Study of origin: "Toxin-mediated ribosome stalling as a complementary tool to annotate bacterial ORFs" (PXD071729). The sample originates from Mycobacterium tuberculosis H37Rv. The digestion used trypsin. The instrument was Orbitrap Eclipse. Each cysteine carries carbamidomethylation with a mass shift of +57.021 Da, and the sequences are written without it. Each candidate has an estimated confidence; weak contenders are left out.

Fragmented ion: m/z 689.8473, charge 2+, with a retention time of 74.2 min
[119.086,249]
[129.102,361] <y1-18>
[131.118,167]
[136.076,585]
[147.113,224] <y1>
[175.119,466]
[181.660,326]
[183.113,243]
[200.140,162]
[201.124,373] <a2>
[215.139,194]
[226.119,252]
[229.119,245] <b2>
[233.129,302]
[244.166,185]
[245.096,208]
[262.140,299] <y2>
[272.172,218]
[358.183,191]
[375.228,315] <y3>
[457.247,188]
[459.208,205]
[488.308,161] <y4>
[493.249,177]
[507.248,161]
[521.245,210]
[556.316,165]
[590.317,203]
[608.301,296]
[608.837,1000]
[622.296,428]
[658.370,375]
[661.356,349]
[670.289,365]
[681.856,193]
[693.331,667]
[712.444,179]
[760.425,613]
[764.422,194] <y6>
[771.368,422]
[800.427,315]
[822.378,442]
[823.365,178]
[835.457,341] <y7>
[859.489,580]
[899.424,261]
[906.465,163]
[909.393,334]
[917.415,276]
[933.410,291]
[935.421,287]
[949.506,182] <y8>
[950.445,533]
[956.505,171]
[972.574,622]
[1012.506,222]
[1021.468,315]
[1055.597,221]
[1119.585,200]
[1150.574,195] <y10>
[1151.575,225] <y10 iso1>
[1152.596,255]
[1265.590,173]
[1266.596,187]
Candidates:
  LDNSNAEFILDK - probable
Modifications: none
Molecular formula: C60H95N15O22
Error: +1.8 ppm
Explained intensity: 16%
Cleavages seen: 8 of 11
Species: Mycobacterium tuberculosis
Precursor neutral mass: 1377.680 Da
Likely also present: YPM[+15.9949]IVVAQTVDK, charge 2, m/z 690.37; its peaks: 521.245 is b4 | 590.317 is y5 | 661.356 is y6 | 760.425 is y7 | 859.489 is y8 | 972.574 is y9